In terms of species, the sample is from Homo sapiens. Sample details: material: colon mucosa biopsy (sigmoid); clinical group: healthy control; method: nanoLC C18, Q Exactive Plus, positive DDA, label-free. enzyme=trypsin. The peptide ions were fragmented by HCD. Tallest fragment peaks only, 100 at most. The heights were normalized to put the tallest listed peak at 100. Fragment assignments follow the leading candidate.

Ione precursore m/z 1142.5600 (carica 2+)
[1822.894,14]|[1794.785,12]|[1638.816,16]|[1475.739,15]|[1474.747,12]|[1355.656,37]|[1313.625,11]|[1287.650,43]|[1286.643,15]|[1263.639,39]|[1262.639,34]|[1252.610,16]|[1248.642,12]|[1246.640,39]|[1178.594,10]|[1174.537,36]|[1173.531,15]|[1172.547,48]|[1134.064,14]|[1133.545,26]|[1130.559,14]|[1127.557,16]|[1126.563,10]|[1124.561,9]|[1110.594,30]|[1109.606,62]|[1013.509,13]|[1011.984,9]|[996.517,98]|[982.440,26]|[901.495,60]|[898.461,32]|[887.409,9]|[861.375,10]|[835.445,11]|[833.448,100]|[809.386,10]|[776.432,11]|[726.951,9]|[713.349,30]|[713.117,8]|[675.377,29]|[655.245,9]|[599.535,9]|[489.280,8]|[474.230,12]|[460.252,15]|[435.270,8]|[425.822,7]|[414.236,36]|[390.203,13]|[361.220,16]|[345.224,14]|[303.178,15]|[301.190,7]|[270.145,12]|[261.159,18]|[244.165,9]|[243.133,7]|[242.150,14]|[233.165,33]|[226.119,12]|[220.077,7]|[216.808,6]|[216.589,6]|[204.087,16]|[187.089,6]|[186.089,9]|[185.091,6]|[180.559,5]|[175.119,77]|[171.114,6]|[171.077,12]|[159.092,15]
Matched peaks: 833.448 (y8), 996.517 (y9), 175.119 (y1), 1109.606 (y10), 1246.640 (y11), 414.236 (int VQSV), 1174.537 (b10), 233.165 (a2), 675.377 (y6), 1133.545 (prec-17^2+), 261.159 (b2), 361.220 (y3), 1475.739 (y13 M+1), 1822.894 (y16), 390.203 (b3), 1474.747 (y13), 776.432 (y7), 809.386 (b7), 1011.984 (y18^2+), 186.089 (int GQ), 489.280 (y4), 243.133 (int IE)
Matches:
1. FIEAGQYNNHLYGTSVQSVR with an M+1 precursor, 0.90
Calculated mass: 2282.1080 Da
Backbone bonds with an ion: 13 of 19
Protein match: Disks large homolog 1 (DLG1, Q12959)
Location: 778-797
Precursor neutral mass: 2283.105 Da (M+1 peak)